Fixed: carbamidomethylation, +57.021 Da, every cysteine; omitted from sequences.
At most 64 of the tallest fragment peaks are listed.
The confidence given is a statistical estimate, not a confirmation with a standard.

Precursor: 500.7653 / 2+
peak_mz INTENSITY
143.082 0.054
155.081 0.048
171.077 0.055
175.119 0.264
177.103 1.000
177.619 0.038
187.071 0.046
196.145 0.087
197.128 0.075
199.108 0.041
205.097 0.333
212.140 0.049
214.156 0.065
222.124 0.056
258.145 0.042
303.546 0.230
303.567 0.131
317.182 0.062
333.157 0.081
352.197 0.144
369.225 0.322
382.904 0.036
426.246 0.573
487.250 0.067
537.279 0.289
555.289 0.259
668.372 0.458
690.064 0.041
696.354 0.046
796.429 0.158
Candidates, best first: {"GFQIQ[Deamidated]GPPR": 0.99}
Modified residues: deamidation on Q5; Chemical formula: C45H69N13O13; Calculated mass: 999.5138 Da; Precursor error: +2.3 ppm; Backbone bonds with an ion: 6 of 8; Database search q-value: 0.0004; Order taken from the database: G1-F2
Annotation:
| m/z | ion |
|---|---|
| 175.119 | y(1) |
| 369.225 | y(3) |
| 426.246 | y(4) |
| 555.289 | y(5) |
| 668.372 | y(6) |
| 796.429 | y(7) |
| 205.097 | b(2) |
| 333.157 | b(3) |
| 352.197 | y(3)-NH3 |
| 177.103 | a(2) |
| 155.081 | internal GP |
| 187.071 | internal Q[Deamidated]G |

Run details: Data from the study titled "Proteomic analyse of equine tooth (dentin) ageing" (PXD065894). Sample source (organism): Equus caballus. The sample: material: dentin. The digesting enzyme was trypsin. The data come from Q Exactive HF.